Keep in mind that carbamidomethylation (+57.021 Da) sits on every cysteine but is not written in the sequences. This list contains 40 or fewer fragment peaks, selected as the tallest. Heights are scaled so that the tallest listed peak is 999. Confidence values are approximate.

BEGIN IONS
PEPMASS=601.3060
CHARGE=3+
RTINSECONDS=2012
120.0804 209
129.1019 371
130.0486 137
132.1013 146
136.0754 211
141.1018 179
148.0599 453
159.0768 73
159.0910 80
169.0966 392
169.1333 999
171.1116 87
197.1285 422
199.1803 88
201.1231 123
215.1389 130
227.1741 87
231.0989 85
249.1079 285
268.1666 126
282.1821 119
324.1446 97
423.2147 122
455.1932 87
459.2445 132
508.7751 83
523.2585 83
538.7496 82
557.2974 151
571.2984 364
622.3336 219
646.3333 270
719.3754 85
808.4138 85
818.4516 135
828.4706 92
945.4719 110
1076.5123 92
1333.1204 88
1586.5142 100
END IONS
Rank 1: PVASGGIHVWHMPALTE
Conf.: 0.90
Competing matches: none
PTMs: none; Chemical formula: C82H124N22O22S; Theoretical neutral mass: 1800.8981 Da; Explained intensity: 59%; Backbone bonds with an ion: 6 of 16; Precursor neutral mass: 1800.896 Da; Order taken from the database: P1-V2, S4-V9, W10-H11, M12-L15
Assignments: y1 at 148.0599; y2 at 249.1079; b2 at 197.1285; b3 at 268.1666; b9 at 818.4516; b11++ at 571.2984; y1-H2O at 130.0486; y2-H2O at 231.0989; a2 at 169.1333; internal-PA-CO at 141.1018; internal-AS at 159.0768; internal-PA at 169.0966; internal-VA at 171.1116; internal-LT at 215.1389; internal-PAL at 282.1821; internal-WH at 324.1446; internal-HVW at 423.2147; imm(W) at 159.0910

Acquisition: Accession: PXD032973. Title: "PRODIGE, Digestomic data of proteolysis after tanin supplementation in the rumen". Material from Medicago x varia was analysed. No protease was used to prepare these peptides.